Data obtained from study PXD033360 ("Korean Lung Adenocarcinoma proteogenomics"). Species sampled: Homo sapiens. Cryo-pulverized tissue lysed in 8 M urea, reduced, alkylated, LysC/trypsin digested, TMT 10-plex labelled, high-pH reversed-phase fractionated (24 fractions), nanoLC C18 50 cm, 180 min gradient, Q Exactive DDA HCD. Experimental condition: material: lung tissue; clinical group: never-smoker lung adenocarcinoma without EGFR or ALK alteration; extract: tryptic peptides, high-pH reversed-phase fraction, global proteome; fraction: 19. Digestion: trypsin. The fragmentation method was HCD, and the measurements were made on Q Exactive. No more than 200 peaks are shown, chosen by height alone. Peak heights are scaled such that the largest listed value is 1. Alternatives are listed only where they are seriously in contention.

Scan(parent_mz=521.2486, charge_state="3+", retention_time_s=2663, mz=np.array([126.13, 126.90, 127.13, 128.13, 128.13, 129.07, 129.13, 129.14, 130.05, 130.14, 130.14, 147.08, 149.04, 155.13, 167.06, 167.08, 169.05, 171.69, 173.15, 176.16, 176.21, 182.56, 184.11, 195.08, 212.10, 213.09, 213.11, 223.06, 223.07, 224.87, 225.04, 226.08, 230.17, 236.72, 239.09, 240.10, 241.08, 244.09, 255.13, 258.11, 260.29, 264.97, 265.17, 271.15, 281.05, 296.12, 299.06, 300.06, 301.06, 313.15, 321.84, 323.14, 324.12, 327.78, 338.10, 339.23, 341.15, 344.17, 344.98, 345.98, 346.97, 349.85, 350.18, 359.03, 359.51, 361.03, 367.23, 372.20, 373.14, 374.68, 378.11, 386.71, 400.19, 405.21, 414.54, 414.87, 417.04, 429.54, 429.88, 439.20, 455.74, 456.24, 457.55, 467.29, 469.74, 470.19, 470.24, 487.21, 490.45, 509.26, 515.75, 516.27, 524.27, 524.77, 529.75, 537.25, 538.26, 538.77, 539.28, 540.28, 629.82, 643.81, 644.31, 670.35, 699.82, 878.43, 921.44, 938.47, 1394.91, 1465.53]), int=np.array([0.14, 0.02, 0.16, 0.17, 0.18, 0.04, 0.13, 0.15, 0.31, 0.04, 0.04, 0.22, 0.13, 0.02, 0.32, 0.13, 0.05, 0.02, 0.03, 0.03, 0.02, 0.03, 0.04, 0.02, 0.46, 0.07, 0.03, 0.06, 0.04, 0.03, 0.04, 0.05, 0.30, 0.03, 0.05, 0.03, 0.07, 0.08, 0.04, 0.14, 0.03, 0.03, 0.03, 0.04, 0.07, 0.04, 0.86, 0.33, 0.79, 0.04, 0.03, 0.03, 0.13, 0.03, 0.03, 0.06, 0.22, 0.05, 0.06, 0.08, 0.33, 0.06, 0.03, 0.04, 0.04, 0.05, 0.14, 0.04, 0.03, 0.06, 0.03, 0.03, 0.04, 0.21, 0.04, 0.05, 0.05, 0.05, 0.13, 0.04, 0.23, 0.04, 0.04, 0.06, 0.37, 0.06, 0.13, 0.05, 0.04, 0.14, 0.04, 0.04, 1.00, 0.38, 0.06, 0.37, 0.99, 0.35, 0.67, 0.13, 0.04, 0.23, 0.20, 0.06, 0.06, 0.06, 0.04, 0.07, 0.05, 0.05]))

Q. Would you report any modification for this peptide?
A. Yes. The peptide carries the following: a TMT 6/10/11-plex tag on the N-terminus.

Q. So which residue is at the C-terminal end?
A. Glutamine, symbol Q.

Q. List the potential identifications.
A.
1. [TMT6plex]-HGDNREHPNEQ, probability 0.99

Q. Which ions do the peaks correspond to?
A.
- 126.13: reporter
- 127.13: reporter
- 128.13: reporter
- 128.13: reporter
- 129.07: y1-H2O
- 129.13: reporter
- 129.14: reporter
- 130.14: reporter
- 130.14: reporter
- 147.08: y1
- 230.17: intact tag
- 258.11: y2-H2O
- 323.14: internal PNE-H2O
- 339.23: a1
- 341.15: internal PNE
- 367.23: b1
- 373.14: y3-NH3
- 400.19: internal NRE
- 405.21: b5++
- 469.74: b6++
- 470.19: y4-NH3
- 470.24: b6++ isotope
- 487.21: y4
- 529.75: b7-NH3++
- 537.25: internal NREH
- 538.26: b7++
- 538.77: b7++ isotope
- 539.28: b3
- 540.28: b3 isotope
- 643.81: b9++
- 644.31: b9++ isotope
- 699.82: b10-NH3++
- 921.44: b6-NH3
- 938.47: b6

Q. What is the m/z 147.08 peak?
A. Ion: y1. m/z: 147.08. Corresponds to the last residue (Q), charge 1+.

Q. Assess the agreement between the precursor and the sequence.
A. From the calculated m/z, 521.2483, an error of +0.5 ppm follows.

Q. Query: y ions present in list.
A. y1 and y4.